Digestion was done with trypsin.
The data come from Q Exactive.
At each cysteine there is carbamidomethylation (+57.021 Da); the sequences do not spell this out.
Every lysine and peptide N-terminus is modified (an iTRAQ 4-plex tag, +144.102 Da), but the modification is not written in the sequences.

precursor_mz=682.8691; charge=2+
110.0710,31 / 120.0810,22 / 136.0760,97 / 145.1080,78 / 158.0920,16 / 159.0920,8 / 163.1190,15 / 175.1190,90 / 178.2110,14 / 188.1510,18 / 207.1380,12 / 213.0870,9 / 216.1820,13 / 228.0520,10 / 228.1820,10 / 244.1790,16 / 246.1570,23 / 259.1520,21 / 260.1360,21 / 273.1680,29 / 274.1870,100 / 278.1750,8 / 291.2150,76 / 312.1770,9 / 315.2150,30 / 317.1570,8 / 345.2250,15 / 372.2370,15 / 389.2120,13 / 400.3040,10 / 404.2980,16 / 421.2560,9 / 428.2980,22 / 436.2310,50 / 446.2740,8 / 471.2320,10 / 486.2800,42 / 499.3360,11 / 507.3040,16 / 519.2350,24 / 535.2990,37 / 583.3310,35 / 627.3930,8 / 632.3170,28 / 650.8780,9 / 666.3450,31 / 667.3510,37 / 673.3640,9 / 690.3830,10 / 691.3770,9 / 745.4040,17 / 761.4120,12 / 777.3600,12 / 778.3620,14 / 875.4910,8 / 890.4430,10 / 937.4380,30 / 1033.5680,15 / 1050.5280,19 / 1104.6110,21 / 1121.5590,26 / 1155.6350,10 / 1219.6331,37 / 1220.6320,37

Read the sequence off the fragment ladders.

Precursor m/z = 682.8691, charge = 2+, neutral mass = 1363.724 Da.

Starting from water plus a proton (19.018), the y series reads from the C-terminus:
y1 175.1190: +156.1012 = R
y2 274.1870: +99.0680 = V
y3 389.2120: +115.0250 = D
y 937.4380: +548.2260 = an unassigned stretch
y 1050.5280: +113.0900 = L/I
y 1121.5590: +71.0310 = A
Taking the last y ion from MH+ leaves 243.17 = V with the terminal +144.10

b series (read from the N-terminus; start 1.007, a proton):
b1 244.1790: +243.1717 = V with the terminal +144.10
b2 315.2150: +71.0360 = A
b3 428.2980: +113.0830 = L/I
b4 499.3360: +71.0380 = A
b5 627.3930: +128.0570 = Q

Given the precursor mass, the b ion at 627.3930 and the y ion at 389.2120 break bonds that are 349.13 apart: a gap that may be W + Y (this step gives no order)

So far the sequence reads VALAQ(349.13 Da)DVR, with masses in place of the unread parts. I and L are not distinguished.

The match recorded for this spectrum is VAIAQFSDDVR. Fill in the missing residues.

349.13: FSD, 349.127 by calculation
Whole peptide: calculated 1363.722 Da, measured 1363.724.

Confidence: 99%
Assigned peaks:
120.0810	imm. F
145.1080	intact tag
158.0920	y1-NH3
175.1190	y1
216.1820	a1
244.1790	b1
274.1870	y2
315.2150	b2
389.2120	y3
400.3040	a3
428.2980	b3
499.3360	b4
627.3930	b5
937.4380	y8
1050.5280	y9
1121.5590	y10